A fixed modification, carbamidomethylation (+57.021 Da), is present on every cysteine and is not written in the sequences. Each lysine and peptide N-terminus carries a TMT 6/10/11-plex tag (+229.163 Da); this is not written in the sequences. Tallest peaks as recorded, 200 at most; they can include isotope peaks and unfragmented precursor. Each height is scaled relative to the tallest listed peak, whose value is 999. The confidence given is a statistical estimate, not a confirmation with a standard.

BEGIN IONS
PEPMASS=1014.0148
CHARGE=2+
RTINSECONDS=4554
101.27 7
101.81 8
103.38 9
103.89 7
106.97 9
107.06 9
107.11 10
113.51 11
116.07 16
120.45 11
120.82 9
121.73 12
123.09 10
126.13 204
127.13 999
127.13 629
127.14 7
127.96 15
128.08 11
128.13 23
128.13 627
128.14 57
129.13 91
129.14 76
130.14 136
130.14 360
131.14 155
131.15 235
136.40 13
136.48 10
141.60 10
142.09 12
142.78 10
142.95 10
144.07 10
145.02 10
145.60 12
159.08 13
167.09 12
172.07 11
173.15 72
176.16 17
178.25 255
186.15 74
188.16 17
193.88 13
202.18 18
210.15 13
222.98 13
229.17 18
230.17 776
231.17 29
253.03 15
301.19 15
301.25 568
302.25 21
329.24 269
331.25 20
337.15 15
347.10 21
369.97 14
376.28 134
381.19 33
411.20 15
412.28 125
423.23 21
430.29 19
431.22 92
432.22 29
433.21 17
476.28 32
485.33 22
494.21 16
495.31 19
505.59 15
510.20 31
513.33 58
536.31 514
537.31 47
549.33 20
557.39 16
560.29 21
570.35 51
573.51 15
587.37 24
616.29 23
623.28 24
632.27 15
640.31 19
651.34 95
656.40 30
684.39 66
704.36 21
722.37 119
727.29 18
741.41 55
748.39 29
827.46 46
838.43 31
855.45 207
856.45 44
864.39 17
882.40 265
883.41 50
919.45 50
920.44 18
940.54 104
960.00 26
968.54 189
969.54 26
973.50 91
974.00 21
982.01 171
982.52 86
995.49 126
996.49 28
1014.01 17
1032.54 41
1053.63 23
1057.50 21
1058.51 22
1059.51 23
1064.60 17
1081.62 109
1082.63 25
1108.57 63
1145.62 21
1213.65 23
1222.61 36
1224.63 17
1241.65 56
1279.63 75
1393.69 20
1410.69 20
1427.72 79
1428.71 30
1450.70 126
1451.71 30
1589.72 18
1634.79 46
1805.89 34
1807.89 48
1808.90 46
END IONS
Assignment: VM[Oxidation]TGNGNLICADCK (0.99)
Modified residues: oxidation on M2
Formula: C77[13C]8H145N21[15N]2O27S3
Monoisotopic mass: 2026.0051 Da
Precursor error: +4.9 ppm
Explained intensity: 81%
Bond coverage: 13 of 13
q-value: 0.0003
Protein match: Succinate--CoA ligase (ADP-forming) (Dhaf_3089, B8G051)
Protein's organism: Desulfitobacterium hafniense
Cleavage: one end was not made by the enzyme
Residues the ladder does not order: none
Assigned peaks:
mz,ion
127.13,tag reporter
230.17,tag ion
127.13,tag reporter
128.13,tag reporter
301.25,a1
536.31,y2
130.14,tag reporter
329.24,b1
882.40,y5
131.15,tag reporter
855.45,b7-CH4SO
126.13,tag reporter
968.54,b8-CH4SO
982.01,precursor-CH4SO++
131.14,tag reporter
130.14,tag reporter
376.28,y1
995.49,y6
1450.70,y11
412.28,b2-CH4SO
722.37,y4
1081.62,b9-CH4SO
651.34,y3
129.13,tag reporter
982.52,precursor-CH4SO++ 13C
1427.72,b12-CH4SO
129.14,tag reporter
1279.63,y9
684.39,b5-CH4SO
1108.57,y7
513.33,b3-CH4SO
128.14,tag reporter
1241.65,b10-CH4SO
741.41,b6-CH4SO
570.35,b4-CH4SO
919.45,b7
883.41,y5 13C
537.31,y2 13C
1634.79,y13-CH4SO
1032.54,b8
1222.61,y8
476.28,b2
1428.71,b12-CH4SO 13C
1451.71,y11 13C
748.39,b5
231.17,tag ion 13C
996.49,y6 13C
969.54,b8-CH4SO 13C
1082.63,b9-CH4SO 13C
128.13,tag reporter
302.25,a1 13C
347.10,int. CAD
1145.62,b9
704.36,y4-H2O
1393.69,y10
549.33,a3
864.39,y5-H2O
1014.01,precursor++
159.08,int. TG
172.07,int. GN
127.14,tag reporter

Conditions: Derived from Desulfitobacterium hafniense DCB-2. Desulfitobacterium hafniense strain DCB-2 was grown in six conditions (pyruvate fermentation and five respiratory combinations of electron donors: pyruvate, lactate, H2; and acceptors: fumarate, the organohalide 3-chloro-4-hydroxyphenylacetate) to identify proteins linked to each energy metabolism. Triplicate cultures (18 samples) were split over two TMT10plex sets with a pooled bridge channel, each set fractionated into 12 OFF-Gel fractions. Sample details: strain: DCB-2; material: cells; extract: OFF-Gel peptide fraction; fraction: 05. Peptides were produced with trypsin as the protease. The spectra come from Orbitrap Fusion Lumos, and fragmentation was by HCD.